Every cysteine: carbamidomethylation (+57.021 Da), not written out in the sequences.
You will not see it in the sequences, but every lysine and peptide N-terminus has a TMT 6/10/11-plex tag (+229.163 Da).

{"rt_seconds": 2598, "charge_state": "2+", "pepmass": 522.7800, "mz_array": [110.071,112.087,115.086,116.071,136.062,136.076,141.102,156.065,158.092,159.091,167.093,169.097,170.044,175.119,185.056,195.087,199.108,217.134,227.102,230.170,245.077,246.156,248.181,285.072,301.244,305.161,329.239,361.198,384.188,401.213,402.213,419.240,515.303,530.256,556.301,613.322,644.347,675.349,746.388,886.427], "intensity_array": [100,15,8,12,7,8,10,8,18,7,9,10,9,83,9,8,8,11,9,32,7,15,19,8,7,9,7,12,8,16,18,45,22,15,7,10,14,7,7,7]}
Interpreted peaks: y1 175.12, y3 401.21, y4 530.26, b1 329.24, b3 515.30, b4 644.35, y1-NH3 158.09, y3-NH3 384.19, a1 301.24, immonium R-NH3 112.09, tag ion 230.17
Possible sequences:
  VADEPER (fairly high)
Modifications: only the fixed ones
Molecular formula: C41[13C]4H74N11[15N]O16
Bonds covered: 4 of 6
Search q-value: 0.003
Source protein: MAP/microtubule affinity-regulating kinase 4 (MARK4, Q96L34)
Position in protein: 627-633

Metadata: This sample is of Homo sapiens origin. Recorded for this sample: strain: MIA PaCa-2; material: cells. Proteolysis: trypsin. Analysis was carried out on Q Exactive.